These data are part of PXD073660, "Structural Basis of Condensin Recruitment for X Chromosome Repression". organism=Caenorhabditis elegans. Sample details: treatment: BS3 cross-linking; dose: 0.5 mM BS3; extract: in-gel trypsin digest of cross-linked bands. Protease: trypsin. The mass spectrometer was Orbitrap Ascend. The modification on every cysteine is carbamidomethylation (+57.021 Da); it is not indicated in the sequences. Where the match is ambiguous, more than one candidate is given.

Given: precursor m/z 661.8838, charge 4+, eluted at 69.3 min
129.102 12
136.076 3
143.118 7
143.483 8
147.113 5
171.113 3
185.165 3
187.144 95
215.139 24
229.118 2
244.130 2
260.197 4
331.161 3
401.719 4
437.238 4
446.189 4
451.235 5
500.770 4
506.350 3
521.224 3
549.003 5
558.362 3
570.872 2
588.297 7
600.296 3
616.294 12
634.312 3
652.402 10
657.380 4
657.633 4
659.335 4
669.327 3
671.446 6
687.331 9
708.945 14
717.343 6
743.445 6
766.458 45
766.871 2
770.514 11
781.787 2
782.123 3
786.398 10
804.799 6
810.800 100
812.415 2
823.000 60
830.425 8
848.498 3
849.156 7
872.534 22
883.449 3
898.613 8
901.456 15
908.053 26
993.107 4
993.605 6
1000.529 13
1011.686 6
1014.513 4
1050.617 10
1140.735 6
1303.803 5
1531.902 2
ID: TISDKDGIAVIDLYELKVLNALLK
ID confidence: very strong
Modifications: none; Elemental formula: C121H206N28O37; Mass error: -1.4 ppm; From protein: Condensin complex subunit capg-1 (capg-1, G5EFJ4); Taxon: Caenorhabditis elegans; Observed mass: 2643.506 Da; Order taken from the database: N20-A21
Fragment annotation:
129.102 12 y1-H2O
136.076 3 imm. Y
143.118 7 int GI-CO
143.483 8 ?
147.113 5 y1
171.113 3 int GI
185.165 3 ?
187.144 95 y3++
215.139 24 b2
229.118 2 int ID
244.130 2 int DK
260.197 4 y2
331.161 3 int SDK
401.719 4 ?
437.238 4 ?
446.189 4 int SDKD
451.235 5 b9++
500.770 4 b10++
506.350 3 y9++
521.224 3 int DLYE
549.003 5 y14+++
558.362 3 y5
570.872 2 y10++
588.297 7 ?
600.296 3 ?
616.294 12 ?
634.312 3 ?
652.402 10 y11++
657.380 4 precursor-H2O++++
657.633 4 precursor-NH3++++
659.335 4 ?
669.327 3 ?
671.446 6 y6
687.331 9 ?
708.945 14 y12++
717.343 6 b7
743.445 6 y20+++
766.458 45 y13++
766.871 2 ?
770.514 11 y7
781.787 2 y21+++
782.123 3 y21+++ isotope
786.398 10 ?
804.799 6 ?
810.800 100 y22+++
812.415 2 b8-H2O
823.000 60 y14++
830.425 8 b8
848.498 3 y23+++
849.156 7 ?
872.534 22 y15++
883.449 3 b9-H2O
898.613 8 y8
901.456 15 b9
908.053 26 y16++
993.107 4 y18++
993.605 6 y18++ isotope
1000.529 13 b10
1011.686 6 y9
1014.513 4 ?
1050.617 10 y19++
1140.735 6 y10
1303.803 5 y11
1531.902 2 y13